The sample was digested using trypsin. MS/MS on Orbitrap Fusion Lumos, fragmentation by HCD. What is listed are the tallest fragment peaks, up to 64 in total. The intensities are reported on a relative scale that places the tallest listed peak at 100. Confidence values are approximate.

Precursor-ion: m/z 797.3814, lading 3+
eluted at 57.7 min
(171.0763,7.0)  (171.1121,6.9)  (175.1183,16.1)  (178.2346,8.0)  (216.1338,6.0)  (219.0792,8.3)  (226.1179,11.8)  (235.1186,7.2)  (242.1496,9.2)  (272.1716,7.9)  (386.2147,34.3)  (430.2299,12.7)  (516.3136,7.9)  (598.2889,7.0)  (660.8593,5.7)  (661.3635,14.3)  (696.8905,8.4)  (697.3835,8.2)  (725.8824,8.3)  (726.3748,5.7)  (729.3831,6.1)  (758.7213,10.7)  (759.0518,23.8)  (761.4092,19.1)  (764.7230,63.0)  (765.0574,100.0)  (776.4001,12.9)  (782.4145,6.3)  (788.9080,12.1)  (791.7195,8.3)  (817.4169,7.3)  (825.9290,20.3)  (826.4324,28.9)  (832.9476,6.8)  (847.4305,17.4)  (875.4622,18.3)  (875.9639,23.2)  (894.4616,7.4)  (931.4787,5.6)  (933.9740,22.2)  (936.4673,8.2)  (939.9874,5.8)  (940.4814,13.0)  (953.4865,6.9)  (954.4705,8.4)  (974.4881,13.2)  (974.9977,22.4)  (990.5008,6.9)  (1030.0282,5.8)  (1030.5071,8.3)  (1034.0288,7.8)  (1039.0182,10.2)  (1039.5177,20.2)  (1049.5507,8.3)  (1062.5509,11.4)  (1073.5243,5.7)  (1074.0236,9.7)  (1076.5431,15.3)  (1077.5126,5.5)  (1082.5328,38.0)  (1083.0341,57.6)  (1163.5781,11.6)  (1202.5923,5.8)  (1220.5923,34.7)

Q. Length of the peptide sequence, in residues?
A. 21 residues long.

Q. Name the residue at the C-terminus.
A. Arginine, written R.

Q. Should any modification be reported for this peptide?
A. Yes, list phosphorylation on S4.

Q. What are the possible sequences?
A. KSES[+79.9663]EVEEAAAIIAQRPDNPR (0.98)

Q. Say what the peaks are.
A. y1 = 175.1183, b2 = 216.1338, y2 = 272.1716, y3 = 386.2147, y5 = 598.2889, y12²⁺ = 661.3635, y13²⁺ = 696.8905, y14²⁺ = 761.4092, precursor-H3PO4³⁺ = 764.7230, precursor-H3PO4³⁺ 13C = 765.0574, y15-NH3²⁺ = 817.4169, y15²⁺ = 825.9290, y15²⁺ 13C = 826.4324, y16²⁺ = 875.4622, y16²⁺ 13C = 875.9639, y17-NH3²⁺ = 931.4787, y8-NH3 = 936.4673, y17²⁺ = 939.9874, y17²⁺ 13C = 940.4814, y8 = 953.4865, y18-H3PO4²⁺ = 974.4881, y18-H3PO4²⁺ 13C = 974.9977, y19-H3PO4²⁺ = 1039.0182, y19-H3PO4²⁺ 13C = 1039.5177, y9-NH3 = 1049.5507, y20-H3PO4²⁺ = 1082.5328, y20-H3PO4²⁺ 13C = 1083.0341